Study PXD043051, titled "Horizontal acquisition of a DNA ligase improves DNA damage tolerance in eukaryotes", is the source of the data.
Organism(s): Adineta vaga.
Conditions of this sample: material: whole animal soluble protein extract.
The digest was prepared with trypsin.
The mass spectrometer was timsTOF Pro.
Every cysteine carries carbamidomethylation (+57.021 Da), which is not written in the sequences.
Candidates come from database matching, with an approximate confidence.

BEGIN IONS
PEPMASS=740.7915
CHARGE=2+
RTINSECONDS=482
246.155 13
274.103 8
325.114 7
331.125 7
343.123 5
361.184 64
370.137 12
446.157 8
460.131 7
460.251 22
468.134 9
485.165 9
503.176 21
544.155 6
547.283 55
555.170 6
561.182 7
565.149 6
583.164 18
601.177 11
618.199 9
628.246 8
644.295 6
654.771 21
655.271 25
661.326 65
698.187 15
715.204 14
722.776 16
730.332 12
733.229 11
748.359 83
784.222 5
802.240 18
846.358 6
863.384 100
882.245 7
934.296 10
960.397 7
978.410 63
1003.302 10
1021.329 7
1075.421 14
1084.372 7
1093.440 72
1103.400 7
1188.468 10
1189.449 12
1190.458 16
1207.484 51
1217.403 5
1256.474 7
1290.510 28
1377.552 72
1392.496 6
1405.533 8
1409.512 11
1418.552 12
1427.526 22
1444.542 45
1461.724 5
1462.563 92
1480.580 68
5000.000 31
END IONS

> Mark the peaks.
246.16 y2 +AR, 361.18 y3 +D, 460.25 y4 +V, 547.28 y5 +S, 661.33 y6 +N, 748.36 y7 +S, 863.38 y8 +D, 978.41 y9 +D, 1093.44 y10 +D, 1207.48 y11 +N, 654.77 y12++ +T, 274.10 b3 +GDT, 503.18 b5 +ND, 618.20 b6 +D, 733.23 b7 +D, 934.30 b9 +SN, 1021.33 b10 +S, 644.30 y6-NH3, 846.36 y8-NH3, 960.40 y9-H2O, 1075.42 y10-H2O, 1190.46 y11-NH3, 1290.51 y12-H2O, 1405.53 y13-H2O, 370.14 b4-H2O, 485.17 b5-H2O, 601.18 b6-NH3, 802.24 b8-H2O, 1480.58 p, 331.13 int DTN, 460.13 int NDDD, 655.27 y12++ iso1

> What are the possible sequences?
GDTNDDDSNSVDAR, 99%

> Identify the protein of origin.
Uncharacterized protein (EDS130_LOCUS16590, A0A814J8C7, Adineta ricciae), residues 57 to 70; it is shared, with other genes numbering 4.

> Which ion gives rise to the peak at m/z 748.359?
m/z 748.359 is identified as y7, representing the last 7 residues (SNSVDAR), charge 1+.

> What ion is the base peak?
The identity of the m/z 863.384 peak is y8: the last 8 residues (DSNSVDAR), charge 1+.